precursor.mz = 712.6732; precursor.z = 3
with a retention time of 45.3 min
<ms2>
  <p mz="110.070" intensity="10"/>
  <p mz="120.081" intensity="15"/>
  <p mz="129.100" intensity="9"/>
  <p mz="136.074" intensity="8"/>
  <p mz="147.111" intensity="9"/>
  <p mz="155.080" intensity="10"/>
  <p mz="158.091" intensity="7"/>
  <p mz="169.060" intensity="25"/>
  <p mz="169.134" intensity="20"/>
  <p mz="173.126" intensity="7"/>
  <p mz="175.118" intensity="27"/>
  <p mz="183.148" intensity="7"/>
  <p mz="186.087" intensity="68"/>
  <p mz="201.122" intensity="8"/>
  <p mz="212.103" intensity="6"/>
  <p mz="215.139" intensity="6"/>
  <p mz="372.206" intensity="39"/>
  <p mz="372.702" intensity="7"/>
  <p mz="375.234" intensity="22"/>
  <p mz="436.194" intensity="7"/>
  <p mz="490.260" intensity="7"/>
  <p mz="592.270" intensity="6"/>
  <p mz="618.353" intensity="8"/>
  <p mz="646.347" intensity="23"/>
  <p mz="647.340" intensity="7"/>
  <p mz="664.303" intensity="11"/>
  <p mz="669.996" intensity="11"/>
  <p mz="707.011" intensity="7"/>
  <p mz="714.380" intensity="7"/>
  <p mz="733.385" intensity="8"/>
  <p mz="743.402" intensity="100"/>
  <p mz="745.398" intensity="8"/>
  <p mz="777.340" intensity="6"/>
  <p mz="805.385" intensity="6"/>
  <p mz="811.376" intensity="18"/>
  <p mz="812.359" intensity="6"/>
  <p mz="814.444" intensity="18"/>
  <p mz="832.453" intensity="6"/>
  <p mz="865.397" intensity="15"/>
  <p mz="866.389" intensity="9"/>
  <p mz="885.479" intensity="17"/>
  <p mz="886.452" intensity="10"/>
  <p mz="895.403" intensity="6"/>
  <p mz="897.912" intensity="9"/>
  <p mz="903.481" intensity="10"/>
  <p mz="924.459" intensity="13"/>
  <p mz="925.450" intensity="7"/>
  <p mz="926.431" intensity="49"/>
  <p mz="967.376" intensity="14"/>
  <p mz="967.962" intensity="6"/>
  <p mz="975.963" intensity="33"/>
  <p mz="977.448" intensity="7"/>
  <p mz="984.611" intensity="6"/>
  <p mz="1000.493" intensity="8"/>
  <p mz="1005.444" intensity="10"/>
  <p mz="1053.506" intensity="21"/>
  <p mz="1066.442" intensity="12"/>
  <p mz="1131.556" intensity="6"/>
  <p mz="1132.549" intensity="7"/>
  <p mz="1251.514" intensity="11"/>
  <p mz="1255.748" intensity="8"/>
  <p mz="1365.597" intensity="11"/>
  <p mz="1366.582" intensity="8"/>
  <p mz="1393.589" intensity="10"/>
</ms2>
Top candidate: GQVGGEINVEMDAAPGVDLSR with a sodium ion in place of a proton (+21.982 Da); the site is not settled (prob. 90%)
Precursor neutral mass: 2134.998 Da
Fragment assignments: 155.080 int(PG) | 158.091 a2 | 169.060 b2-NH3 | 175.118 y1 | 186.087 b2 | 201.122 int(LS) | 372.206 y7(2+) | 375.234 y3 | 490.260 y4 | 646.347 y6 | 743.402 y7 | 814.444 y8 | 885.479 y9 | 897.912 y17(2+) | 926.431 y18(2+) | 975.963 y19(2+) | 1000.493 y10 | 1005.444 b10 | 1131.556 y11 | 1251.514 b12 | 1365.597 a14 | 1393.589 b14

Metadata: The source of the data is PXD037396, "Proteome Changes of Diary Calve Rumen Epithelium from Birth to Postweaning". Source organism: Bos taurus. The proteins were cleaved with trypsin. The instrument was Q Exactive HF, and the fragmentation method was HCD.